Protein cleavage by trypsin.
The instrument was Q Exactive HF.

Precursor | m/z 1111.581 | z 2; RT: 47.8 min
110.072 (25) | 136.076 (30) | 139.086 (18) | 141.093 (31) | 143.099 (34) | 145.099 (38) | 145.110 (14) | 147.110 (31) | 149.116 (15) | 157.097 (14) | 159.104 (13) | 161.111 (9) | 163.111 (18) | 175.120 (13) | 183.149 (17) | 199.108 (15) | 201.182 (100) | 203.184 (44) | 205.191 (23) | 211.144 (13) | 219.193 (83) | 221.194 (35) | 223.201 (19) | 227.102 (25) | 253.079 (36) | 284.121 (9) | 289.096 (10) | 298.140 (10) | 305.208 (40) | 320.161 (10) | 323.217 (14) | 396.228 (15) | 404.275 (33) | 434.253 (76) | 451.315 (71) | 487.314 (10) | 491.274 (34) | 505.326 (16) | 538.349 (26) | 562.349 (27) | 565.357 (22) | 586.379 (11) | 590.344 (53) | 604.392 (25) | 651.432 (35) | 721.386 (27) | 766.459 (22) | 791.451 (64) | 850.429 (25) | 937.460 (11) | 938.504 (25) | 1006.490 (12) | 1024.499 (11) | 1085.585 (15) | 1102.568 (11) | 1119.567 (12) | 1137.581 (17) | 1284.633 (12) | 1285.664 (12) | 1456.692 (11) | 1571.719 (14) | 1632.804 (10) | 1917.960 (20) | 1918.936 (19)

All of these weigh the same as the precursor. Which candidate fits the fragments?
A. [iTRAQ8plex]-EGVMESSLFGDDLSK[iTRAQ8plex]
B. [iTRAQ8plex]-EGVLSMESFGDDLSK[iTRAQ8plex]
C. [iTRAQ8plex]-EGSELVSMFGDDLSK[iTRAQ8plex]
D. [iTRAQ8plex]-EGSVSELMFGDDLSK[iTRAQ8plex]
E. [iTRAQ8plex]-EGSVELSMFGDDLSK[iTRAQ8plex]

The answer is A.

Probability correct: 0.99
What each peak is: 434.25 is b1 | 451.32 is y1 | 590.34 is b3 | 651.43 is y3 | 491.27 is b2 | 562.35 is a3 | 721.39 is b4 | 538.35 is y2 | 850.43 is b5 | 938.50 is y6 | 766.46 is y4 | 1137.58 is b8 | 1085.59 is y7 | 1571.72 is b12 | 1284.63 is b9 | 1119.57 is b8-H2O | 1006.49 is b7-H2O | 937.46 is b6 | 1456.69 is b11 | 1024.50 is b7 | 1102.57 is p-H2O^2 | 1632.80 is y12